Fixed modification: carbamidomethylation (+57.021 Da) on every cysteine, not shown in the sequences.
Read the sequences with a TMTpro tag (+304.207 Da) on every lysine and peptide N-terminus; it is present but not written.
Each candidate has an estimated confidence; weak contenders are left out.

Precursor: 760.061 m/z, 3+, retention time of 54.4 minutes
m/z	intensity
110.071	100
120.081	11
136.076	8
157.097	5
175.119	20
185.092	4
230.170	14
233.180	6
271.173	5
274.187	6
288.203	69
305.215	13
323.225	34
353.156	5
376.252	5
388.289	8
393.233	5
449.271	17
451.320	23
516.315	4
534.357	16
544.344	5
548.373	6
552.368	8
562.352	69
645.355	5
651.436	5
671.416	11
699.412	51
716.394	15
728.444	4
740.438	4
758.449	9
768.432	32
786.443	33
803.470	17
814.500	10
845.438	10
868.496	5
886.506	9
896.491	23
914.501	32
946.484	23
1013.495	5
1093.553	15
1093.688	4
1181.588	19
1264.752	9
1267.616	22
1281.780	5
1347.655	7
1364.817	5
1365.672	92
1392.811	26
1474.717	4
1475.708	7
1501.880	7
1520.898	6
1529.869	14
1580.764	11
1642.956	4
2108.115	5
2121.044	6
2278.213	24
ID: GSIHSQPSSFTEAEIDIR (very high, 99%)
Calculated monoisotopic mass: 2277.1562 Da; Protein's organism: Rattus norvegicus; Neutral mass: 2277.161 Da; Order taken from the database: G1-S2, I15-D16
Peak identities: [(175.119, "y1"), (288.203, "y2"), (516.315, "y4"), (645.355, "y5"), (716.394, "y6"), (845.438, "y7"), (946.484, "y8"), (1093.553, "y9"), (1267.616, "y11"), (449.271, "b2"), (562.352, "b3"), (699.412, "b4"), (786.443, "b5"), (914.501, "b6"), (1347.655, "y12-NH3"), (1474.717, "y13-H2O"), (1475.708, "y13-NH3"), (544.344, "b3-H2O"), (768.432, "b5-H2O"), (896.491, "b6-H2O"), (534.357, "a3"), (671.416, "a4"), (758.449, "a5"), (886.506, "a6"), (157.097, "internal PS-CO"), (185.092, "internal PS"), (353.156, "internal HSQ"), (110.071, "imm(H)"), (120.081, "imm(F)"), (305.215, "whole tag")]

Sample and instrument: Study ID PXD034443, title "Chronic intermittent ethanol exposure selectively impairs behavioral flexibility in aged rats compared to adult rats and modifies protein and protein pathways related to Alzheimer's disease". The sample is from Rattus norvegicus. The sample: material: hippocampus; time: young adult (8 weeks old at start); tmt mix: ethanol gavage and water gavage rats; fraction: 15. Peptides were generated by digestion with trypsin. MS used: Q Exactive HF.